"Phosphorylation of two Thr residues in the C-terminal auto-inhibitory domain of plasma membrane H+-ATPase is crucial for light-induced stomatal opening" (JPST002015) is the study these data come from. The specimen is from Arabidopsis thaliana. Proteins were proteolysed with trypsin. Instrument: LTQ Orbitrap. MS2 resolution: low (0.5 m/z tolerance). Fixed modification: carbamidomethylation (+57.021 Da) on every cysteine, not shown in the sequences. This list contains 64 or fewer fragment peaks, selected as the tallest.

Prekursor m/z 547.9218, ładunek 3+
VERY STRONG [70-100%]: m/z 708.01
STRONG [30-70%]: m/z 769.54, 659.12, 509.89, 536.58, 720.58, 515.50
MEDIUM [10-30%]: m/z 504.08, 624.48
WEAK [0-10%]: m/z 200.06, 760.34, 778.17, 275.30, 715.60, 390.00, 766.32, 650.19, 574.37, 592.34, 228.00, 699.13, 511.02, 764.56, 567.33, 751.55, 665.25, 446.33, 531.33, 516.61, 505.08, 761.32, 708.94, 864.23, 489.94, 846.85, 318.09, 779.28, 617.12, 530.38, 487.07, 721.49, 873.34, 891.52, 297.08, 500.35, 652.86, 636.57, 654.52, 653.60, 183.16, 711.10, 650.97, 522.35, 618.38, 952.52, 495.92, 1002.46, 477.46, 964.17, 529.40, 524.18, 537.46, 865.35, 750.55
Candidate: NLS(ph)NLEIWSDDKK (0.99)
Modified residues: phosphorylation on S3
Chemical formula: C68H109N18O27P
Theoretical neutral mass: 1640.7447 Da
Explained intensity: 60%
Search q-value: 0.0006
Order not fixed by the main ion series: L5-E6, S9-D11
Labelled peaks: [(200.06, "a(2)"), (228.00, "b(2)"), (275.30, "y(2)"), (446.33, "y(7)^2+"), (504.08, "y(12)-H2O^3+"), (509.89, "y(12)^3+"), (515.50, "parent-H3PO4^3+"), (567.33, "y(9)^2+"), (592.34, "y(5)"), (624.48, "y(10)^2+"), (659.12, "y(11)-H3PO4^2+"), (708.01, "y(11)^2+"), (715.60, "y(12)-H3PO4^2+"), (760.34, "y(6)-H2O"), (764.56, "y(12)^2+"), (766.32, "b(7)-H3PO4"), (778.17, "y(6)"), (779.28, "y(6) 13C"), (864.23, "b(7)"), (865.35, "b(7) 13C"), (952.52, "b(8)-H3PO4")]